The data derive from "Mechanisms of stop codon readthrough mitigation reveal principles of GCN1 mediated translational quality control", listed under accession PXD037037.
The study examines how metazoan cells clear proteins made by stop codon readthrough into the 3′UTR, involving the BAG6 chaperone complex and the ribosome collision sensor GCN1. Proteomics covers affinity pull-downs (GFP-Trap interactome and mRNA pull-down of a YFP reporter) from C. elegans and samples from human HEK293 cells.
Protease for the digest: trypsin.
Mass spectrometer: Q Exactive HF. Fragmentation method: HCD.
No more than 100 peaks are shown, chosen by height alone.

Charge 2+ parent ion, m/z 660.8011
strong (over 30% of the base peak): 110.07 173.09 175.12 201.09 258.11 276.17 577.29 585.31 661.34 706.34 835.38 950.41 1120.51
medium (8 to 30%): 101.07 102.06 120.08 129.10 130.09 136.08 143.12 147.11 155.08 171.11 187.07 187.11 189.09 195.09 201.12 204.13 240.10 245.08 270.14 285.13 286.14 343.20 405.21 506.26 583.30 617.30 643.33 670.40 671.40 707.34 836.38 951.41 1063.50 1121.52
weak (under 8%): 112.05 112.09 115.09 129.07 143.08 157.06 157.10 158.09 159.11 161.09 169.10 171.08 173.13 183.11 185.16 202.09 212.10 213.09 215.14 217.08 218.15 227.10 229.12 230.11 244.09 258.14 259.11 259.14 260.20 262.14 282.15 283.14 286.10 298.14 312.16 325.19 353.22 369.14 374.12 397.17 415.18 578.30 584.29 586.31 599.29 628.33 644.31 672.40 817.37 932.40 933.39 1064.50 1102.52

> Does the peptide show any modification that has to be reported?
Nope.

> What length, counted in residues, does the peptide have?
Peptide length = 12 residues.

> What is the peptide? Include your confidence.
{"AEGLDEEATETR": "99%"}

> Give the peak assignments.
102.06 immonium E
112.09 immonium R-NH3
143.12 GL-CO internal
158.09 y1-NH3
171.11 GL internal
173.09 a2
175.12 y1
187.07 EG internal
201.09 b2
202.09 b2 isotope
217.08 DE-CO internal
229.12 LD internal
230.11 a3
240.10 b3-H2O
245.08 DE internal
258.11 b3
259.11 b3 isotope
259.14 y2-NH3
276.17 y2
286.14 GLD internal
374.12 DEE internal
405.21 y3
415.18 EGLD internal
506.26 y4
577.29 y5
578.30 y5 isotope
706.34 y6
707.34 y6 isotope
817.37 y7-H2O
835.38 y7
836.38 y7 isotope
932.40 y8-H2O
933.39 y8-NH3
950.41 y8
951.41 y8 isotope
1120.51 y10
1121.52 y10 isotope